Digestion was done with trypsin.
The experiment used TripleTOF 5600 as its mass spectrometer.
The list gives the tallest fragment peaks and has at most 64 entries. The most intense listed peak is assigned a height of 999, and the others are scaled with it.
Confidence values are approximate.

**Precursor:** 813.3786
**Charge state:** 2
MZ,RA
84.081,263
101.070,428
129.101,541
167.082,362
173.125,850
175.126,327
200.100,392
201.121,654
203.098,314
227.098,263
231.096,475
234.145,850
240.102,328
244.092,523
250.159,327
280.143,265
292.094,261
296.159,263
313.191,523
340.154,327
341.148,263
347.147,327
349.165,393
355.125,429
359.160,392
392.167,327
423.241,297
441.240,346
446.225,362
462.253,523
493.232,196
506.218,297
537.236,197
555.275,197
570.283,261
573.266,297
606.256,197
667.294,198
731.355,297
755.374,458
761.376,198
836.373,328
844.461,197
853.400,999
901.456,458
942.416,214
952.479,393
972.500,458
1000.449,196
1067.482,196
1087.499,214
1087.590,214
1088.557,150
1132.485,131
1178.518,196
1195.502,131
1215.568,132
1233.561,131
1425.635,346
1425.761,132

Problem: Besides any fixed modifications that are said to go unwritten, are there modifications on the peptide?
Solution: The answer is no.

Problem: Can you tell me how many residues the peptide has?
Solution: It contains 14 residues.

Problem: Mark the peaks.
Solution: y2 at 234.145, y3 at 349.165, y4 at 462.253, y7 at 853.400, y8 at 952.479, y9 at 1067.482, y12 at 1425.635, b2 at 201.121, y1-H2O at 129.101, y7-NH3 at 836.373, y10-NH3 at 1178.518, a2 at 173.125, internal NYLD at 506.218, Imm-K-NH3 at 84.081, Imm-Q at 101.070

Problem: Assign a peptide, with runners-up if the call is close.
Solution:
1) TVTEQDVNNYLDSK	99%

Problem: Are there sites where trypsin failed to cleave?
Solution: The peptide contains none.

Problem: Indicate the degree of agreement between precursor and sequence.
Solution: The theoretical m/z is 813.3863, which gives an error of -9.5 ppm.